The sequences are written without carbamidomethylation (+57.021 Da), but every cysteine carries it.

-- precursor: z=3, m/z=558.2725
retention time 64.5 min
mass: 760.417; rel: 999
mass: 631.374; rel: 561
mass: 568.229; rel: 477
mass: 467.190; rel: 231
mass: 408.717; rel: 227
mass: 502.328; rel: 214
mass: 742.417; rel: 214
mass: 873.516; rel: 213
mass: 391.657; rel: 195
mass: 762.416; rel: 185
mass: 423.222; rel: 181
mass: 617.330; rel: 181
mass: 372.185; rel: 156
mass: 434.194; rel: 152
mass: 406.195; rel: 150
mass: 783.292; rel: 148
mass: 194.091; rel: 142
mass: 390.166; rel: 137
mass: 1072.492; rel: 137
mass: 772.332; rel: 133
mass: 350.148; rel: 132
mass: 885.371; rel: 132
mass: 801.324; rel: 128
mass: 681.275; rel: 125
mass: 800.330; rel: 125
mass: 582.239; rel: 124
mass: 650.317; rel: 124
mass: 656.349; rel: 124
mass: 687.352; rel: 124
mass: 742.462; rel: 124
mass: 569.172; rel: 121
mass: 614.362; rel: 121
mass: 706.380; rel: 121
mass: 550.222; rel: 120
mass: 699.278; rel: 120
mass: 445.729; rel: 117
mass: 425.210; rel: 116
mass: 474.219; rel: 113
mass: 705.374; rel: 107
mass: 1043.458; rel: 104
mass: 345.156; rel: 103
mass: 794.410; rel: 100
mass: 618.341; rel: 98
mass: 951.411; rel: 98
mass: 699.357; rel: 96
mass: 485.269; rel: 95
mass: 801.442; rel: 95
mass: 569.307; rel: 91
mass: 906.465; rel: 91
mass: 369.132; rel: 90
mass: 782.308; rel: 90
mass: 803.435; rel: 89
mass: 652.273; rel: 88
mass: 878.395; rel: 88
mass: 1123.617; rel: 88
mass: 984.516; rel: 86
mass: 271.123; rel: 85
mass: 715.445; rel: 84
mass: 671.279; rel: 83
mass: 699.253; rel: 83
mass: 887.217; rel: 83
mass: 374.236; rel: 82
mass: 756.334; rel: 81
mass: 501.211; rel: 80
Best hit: HEEATMTIEELLTR
Est. probability: 0.99
Monoisotopic mass: 1671.8138 Da
Matched intensity: 43%
Bond coverage: 7 of 13
Neutral mass: 1671.796 Da
Order not fixed by the main ion series: H1-A4, L11-R14
Peak labels:
m/z 760.417: y6
m/z 631.374: y5
m/z 568.229: b5
m/z 467.190: b4
m/z 502.328: y4
m/z 742.417: y6-H2O
m/z 873.516: y7
m/z 391.657: b7-H2O^2
m/z 772.332: a7
m/z 350.148: b6^2
m/z 681.275: b6-H2O
m/z 800.330: b7
m/z 614.362: y5-NH3
m/z 550.222: b5-H2O
m/z 699.278: b6
m/z 782.308: b7-H2O
m/z 671.279: a6

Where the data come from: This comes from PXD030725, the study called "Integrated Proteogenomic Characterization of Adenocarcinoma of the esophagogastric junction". The analysed material came from Homo sapiens. Proteomic and phosphoproteomic profiling of esophagogastric junction adenocarcinoma tumors and paired normal adjacent tissues from patients. The design supports tumor versus normal adjacent tissue comparisons and comparison of proteomic subtypes among tumors. Sample conditions: material: esophagogastric junction tissue. Proteins were proteolysed with trypsin. Recorded on autoflex.